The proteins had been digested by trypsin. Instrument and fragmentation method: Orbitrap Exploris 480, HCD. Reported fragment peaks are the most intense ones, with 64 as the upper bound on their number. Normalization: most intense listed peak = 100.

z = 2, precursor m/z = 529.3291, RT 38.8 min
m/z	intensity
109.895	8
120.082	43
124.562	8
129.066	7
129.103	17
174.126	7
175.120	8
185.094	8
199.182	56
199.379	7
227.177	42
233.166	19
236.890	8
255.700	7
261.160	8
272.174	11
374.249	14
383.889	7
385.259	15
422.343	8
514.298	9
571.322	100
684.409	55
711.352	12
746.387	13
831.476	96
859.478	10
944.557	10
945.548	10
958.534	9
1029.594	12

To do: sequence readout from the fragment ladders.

A precursor at m/z 529.3291 with charge 2+ means a neutral mass of 1056.644 Da.

With water plus a proton (19.018) as the starting point, the y ladder from the C-terminus reads:
y1 175.120: +156.102 = R
y2 272.174: +97.054 = P
y3 385.259: +113.085 = L/I
y4 514.298: +129.039 = E
y5 571.322: +57.024 = G
y6 684.409: +113.087 = L/I
y7 831.476: +147.067 = F
y8 944.557: +113.081 = L/I
Interval from the last y ion to the full peptide (MH+): 113.09 = L/I

b fragments, read from the N-terminus, starting with one proton (1.007):
b2 227.177: +226.170 = maybe L/I + L/I
b3 374.249: +147.072 = F

LLFLGEIPR matches; calculated mass 1056.633 Da. Telling L from I takes more than these masses.

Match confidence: 0.99
What each peak is:
* 120.082 = imm. F
* 175.120 = y1
* 199.182 = a2
* 227.177 = b2
* 233.166 = LF-CO internal
* 261.160 = LF internal
* 272.174 = y2
* 374.249 = b3
* 385.259 = y3
* 514.298 = y4
* 571.322 = y5
* 684.409 = y6
* 831.476 = y7
* 944.557 = y8